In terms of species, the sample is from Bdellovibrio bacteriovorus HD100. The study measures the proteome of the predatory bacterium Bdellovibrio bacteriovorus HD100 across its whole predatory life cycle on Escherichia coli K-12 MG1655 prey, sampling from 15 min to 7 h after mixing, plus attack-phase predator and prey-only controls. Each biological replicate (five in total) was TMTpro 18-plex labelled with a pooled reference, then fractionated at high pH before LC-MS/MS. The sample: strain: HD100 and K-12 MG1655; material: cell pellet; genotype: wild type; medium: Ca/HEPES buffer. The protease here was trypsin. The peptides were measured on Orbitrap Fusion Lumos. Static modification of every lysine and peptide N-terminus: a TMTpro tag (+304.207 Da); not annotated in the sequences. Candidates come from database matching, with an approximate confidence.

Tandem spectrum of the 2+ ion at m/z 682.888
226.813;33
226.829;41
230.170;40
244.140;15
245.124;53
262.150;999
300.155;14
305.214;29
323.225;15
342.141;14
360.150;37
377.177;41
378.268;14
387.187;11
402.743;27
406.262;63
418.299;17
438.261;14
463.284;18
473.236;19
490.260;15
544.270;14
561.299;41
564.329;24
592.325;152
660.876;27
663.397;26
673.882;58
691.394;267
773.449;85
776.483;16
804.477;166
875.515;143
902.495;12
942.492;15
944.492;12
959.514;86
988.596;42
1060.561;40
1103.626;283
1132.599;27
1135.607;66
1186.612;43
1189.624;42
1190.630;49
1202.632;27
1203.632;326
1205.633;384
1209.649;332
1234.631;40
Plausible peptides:
1. TGEVIALDSR (99%)
PTMs: only the fixed ones
Calculated mass: 1363.7632 Da
Intensity explained: 63%
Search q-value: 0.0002
Organism: Bdellovibrio bacteriovorus
What each peak is: 244.140 y2-H2O; 245.124 y2-NH3; 262.150 y2; 300.155 internal ALD; 305.214 cleaved tag; 360.150 y3-NH3; 377.177 y3; 378.268 a1; 387.187 internal ALDS; 406.262 b1; 463.284 b2; 473.236 y4-NH3; 490.260 y4; 544.270 y5-NH3; 561.299 y5; 564.329 a3; 592.325 b3; 663.397 a4; 673.882 parent-H2O++; 691.394 b4; 773.449 y7; 776.483 a5; 804.477 b5; 875.515 b6; 902.495 y8; 942.492 y9-NH3; 959.514 y9; 988.596 b7; 1103.626 b8